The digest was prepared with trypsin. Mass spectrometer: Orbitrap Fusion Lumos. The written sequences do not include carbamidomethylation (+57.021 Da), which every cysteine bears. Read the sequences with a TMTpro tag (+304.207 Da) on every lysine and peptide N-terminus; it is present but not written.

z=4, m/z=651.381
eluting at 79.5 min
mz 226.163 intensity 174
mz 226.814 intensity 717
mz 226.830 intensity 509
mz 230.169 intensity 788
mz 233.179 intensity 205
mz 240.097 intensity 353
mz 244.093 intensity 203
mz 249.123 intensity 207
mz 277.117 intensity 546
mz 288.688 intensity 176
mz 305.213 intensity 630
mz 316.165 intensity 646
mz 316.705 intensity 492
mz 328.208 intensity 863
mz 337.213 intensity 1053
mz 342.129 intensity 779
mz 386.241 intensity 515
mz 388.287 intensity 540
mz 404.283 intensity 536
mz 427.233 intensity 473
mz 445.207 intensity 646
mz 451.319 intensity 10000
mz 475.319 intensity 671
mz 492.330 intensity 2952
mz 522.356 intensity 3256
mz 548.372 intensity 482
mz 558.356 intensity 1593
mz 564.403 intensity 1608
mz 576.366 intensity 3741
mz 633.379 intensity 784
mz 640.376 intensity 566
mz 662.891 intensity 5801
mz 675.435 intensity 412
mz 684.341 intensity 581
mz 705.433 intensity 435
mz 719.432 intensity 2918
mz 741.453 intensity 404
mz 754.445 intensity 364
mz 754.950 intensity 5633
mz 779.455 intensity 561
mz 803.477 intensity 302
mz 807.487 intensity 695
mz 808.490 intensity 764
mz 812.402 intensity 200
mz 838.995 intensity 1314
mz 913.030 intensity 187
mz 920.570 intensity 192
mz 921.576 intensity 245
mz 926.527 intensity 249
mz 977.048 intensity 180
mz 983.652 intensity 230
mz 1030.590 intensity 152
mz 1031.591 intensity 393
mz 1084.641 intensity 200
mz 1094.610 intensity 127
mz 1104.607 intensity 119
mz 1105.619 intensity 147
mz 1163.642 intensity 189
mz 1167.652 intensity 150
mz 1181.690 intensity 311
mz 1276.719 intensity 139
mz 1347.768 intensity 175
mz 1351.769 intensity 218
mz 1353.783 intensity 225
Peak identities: [(451.32, "y1"), (226.16, "y1²⁺"), (522.36, "y2"), (779.46, "y4"), (926.53, "y5"), (1094.61, "y7"), (404.28, "b1"), (983.65, "b3"), (492.33, "b3²⁺"), (662.89, "b6²⁺"), (719.43, "b7²⁺"), (754.95, "b8²⁺"), (803.48, "b9²⁺"), (839.00, "b10²⁺"), (977.05, "b12²⁺"), (249.12, "internal-FE-CO"), (277.12, "internal-FE"), (316.17, "internal-PAF"), (342.13, "internal-PED"), (445.21, "internal-PAFE"), (305.21, "tag ion")]
Candidates, best first:
* VFKPEDIAPAFEQAK (very strong)
Modified residues: only the fixed ones; Molecular formula: C103[13C]21H195N21[15N]6O32; Bond coverage: 11 of 14
Apparently also in the isolation window: LGTPPPYLDQLK, charge 3, m/z 650.72; its peaks: b2 475.32, y2 564.40, b3 576.37, y4 807.49, y5 920.57, b7 1030.59